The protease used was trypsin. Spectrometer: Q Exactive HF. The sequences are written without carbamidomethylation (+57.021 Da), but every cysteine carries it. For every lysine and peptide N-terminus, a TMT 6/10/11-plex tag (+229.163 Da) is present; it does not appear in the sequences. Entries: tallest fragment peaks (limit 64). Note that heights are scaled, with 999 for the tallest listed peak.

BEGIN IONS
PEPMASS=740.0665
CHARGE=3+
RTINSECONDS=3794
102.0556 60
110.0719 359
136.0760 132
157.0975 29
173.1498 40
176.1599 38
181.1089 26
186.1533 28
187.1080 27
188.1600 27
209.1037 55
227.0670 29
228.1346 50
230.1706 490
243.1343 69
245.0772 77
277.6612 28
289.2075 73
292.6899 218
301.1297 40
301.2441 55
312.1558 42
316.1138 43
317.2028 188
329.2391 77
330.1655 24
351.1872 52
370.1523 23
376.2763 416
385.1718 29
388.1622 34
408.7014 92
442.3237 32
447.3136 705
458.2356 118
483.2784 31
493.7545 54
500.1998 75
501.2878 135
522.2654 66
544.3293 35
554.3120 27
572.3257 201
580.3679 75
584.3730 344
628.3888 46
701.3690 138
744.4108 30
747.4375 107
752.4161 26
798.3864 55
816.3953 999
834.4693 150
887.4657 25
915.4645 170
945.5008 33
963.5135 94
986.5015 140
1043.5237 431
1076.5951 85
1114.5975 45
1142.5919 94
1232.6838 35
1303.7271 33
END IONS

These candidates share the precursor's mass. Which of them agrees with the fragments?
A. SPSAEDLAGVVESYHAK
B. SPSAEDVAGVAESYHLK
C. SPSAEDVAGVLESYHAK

Answer: C
Matched b and y fragment ions: 12 for A, 13 for B and 19 for C.

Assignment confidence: 99%
Explained peaks: 102.0556 [imm E]; 110.0719 [imm H]; 136.0760 [imm Y]; 157.0975 [int(GV)]; 181.1089 [int(HA-CO)]; 209.1037 [int(HA)]; 227.0670 [int(ED-H2O)]; 228.1346 [int(VAG)]; 230.1706 [intact tag]; 243.1343 [int(LE)]; 245.0772 [int(ED)]; 289.2075 [a(1)]; 292.6899 [y(3)²⁺]; 301.1297 [int(YH)]; 312.1558 [int(LES-H2O)]; 316.1138 [int(AED)]; 317.2028 [b(1)]; 330.1655 [int(LES)]; 370.1523 [int(SYH-H2O)]; 376.2763 [y(1)]; 385.1718 [int(PSAE)]; 388.1622 [int(SYH)]; 447.3136 [y(2)]; 483.2784 [b(3)-H2O]; 500.1998 [int(PSAED)]; 501.2878 [b(3)]; 544.3293 [a(4)]; 554.3120 [b(4)-H2O]; 572.3257 [b(4)]; 584.3730 [y(3)]; 701.3690 [b(5)]; 747.4375 [y(4)]; 798.3864 [b(6)-H2O]; 816.3953 [b(6)]; 834.4693 [y(5)]; 887.4657 [a(7)]; 915.4645 [b(7)]; 945.5008 [y(6)-H2O]; 963.5135 [y(6)]; 986.5015 [b(8)]; 1043.5237 [b(9)]; 1076.5951 [y(7)]; 1114.5975 [a(10)]; 1142.5919 [b(10)]; 1232.6838 [y(9)]; 1303.7271 [y(10)]